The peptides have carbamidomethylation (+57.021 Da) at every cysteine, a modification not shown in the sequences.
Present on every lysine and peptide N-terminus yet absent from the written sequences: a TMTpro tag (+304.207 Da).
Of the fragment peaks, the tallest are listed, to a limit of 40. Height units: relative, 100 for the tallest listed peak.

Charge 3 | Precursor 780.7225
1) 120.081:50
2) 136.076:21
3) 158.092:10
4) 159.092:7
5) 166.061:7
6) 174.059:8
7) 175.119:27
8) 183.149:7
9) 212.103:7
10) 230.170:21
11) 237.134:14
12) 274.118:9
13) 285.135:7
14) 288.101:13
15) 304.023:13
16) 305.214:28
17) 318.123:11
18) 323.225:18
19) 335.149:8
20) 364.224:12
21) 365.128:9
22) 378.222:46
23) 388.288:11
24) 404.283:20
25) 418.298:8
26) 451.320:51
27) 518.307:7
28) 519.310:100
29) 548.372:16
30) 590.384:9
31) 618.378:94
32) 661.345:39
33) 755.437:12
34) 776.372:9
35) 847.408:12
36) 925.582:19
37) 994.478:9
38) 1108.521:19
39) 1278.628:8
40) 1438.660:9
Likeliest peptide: VDVHFCGINFADNLVCR (prob. 99%)
Molecular formula: C96[13C]7H159N27[15N]2O29S2
Theoretical neutral mass: 2339.1475 Da
Precursor error: -0.8 ppm
Share of listed intensity explained: 68%
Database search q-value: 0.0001
Measured neutral mass: 2339.146 Da
Stretches of unproven order: G7-I8, N13-V15
Peak identities:
| m/z | ion |
|---|---|
| 175.119 | y1 |
| 335.149 | y2 |
| 661.345 | y5 |
| 776.372 | y6 |
| 847.408 | y7 |
| 994.478 | y8 |
| 1108.521 | y9 |
| 1278.628 | y11 |
| 1438.660 | y12 |
| 404.283 | b1 |
| 519.310 | b2 |
| 618.378 | b3 |
| 755.437 | b4 |
| 378.222 | b4 2+ |
| 158.092 | y1-NH3 |
| 318.123 | y2-NH3 |
| 590.384 | a3 |
| 237.134 | int. VH |
| 285.135 | int. HF |
| 365.128 | int. FCG |
| 120.081 | immonium F |
| 305.214 | cleaved tag |

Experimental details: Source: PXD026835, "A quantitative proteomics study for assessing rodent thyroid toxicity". Sample species: Rattus norvegicus. The sample: strain: Wistar (RjHan:WI), male; material: liver; fraction: 2. The digest was prepared with trypsin. Setup: Q Exactive HF, HCD.